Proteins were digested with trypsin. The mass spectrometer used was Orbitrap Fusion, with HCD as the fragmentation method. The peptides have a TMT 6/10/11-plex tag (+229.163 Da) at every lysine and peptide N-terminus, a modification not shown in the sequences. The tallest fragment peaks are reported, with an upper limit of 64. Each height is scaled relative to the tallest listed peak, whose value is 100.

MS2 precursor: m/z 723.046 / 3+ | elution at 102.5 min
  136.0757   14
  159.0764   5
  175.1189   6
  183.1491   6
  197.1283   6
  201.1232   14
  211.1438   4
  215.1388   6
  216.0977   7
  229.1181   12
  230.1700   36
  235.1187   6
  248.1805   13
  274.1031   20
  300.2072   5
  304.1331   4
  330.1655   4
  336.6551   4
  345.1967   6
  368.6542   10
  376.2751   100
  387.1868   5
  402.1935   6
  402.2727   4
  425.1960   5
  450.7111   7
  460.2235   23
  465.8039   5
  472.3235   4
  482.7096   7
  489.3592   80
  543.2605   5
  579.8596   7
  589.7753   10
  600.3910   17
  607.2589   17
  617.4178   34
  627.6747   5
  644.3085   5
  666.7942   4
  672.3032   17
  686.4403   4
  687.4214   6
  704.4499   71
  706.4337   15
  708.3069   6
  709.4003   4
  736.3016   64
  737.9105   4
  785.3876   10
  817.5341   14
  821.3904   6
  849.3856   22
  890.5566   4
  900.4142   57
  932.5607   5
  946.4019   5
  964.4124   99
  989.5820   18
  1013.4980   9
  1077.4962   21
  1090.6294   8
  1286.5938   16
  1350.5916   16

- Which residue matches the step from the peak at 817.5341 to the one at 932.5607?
  The spacing of 115.0266 matches aspartate (D), whose residue mass is 115.0269.

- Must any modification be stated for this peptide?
  Yes. Modification list: oxidation on M3.

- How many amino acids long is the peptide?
  The peptide has 15 residues.

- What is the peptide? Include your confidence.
  DDM[Oxidation]ELDLTGDLSQLK (firm)

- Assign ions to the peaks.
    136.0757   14 [unknown]
  159.0764   5 [int TG]
  175.1189   6 [unknown]
  183.1491   6 [unknown]
  197.1283   6 [int LT-H2O]
  201.1232   14 [int LS]
  211.1438   4 [unknown]
  215.1388   6 [int LT]
  216.0977   7 [int SQ]
  229.1181   12 [int LD]
  230.1700   36 [tag ion]
  235.1187   6 [unknown]
  248.1805   13 [unknown]
  274.1031   20 [int TGD]
  300.2072   5 [unknown]
  304.1331   4 [unknown]
  330.1655   4 [int DLT]
  336.6551   4 [unknown]
  345.1967   6 [b1]
  368.6542   10 [unknown]
  376.2751   100 [y1]
  387.1868   5 [int DLTG]
  402.1935   6 [unknown]
  402.2727   4 [unknown]
  425.1960   5 [unknown]
  450.7111   7 [unknown]
  460.2235   23 [b2]
  465.8039   5 [unknown]
  472.3235   4 [unknown]
  482.7096   7 [unknown]
  489.3592   80 [y2]
  543.2605   5 [b3-CH4SO]
  579.8596   7 [unknown]
  589.7753   10 [unknown]
  600.3910   17 [y3-NH3]
  607.2589   17 [b3]
  617.4178   34 [y3]
  627.6747   5 [unknown]
  644.3085   5 [unknown]
  666.7942   4 [unknown]
  672.3032   17 [b4-CH4SO]
  686.4403   4 [y4-H2O]
  687.4214   6 [y4-NH3]
  704.4499   71 [y4]
  706.4337   15 [unknown]
  708.3069   6 [a4]
  709.4003   4 [unknown]
  736.3016   64 [b4]
  737.9105   4 [unknown]
  785.3876   10 [b5-CH4SO]
  817.5341   14 [y5]
  821.3904   6 [a5]
  849.3856   22 [b5]
  890.5566   4 [unknown]
  900.4142   57 [b6-CH4SO]
  932.5607   5 [y6]
  946.4019   5 [b6-H2O]
  964.4124   99 [b6]
  989.5820   18 [y7]
  1013.4980   9 [b7-CH4SO]
  1077.4962   21 [b7]
  1090.6294   8 [y8]
  1286.5938   16 [b10-CH4SO]
  1350.5916   16 [b10]

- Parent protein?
  Rho GDP-dissociation inhibitor 3 (RhoGDI, Q9VW59), residues 82 to 96.

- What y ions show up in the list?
  y1, y2, y3, y4, y5, y6, y7 and y8.

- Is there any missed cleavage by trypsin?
  The peptide contains none.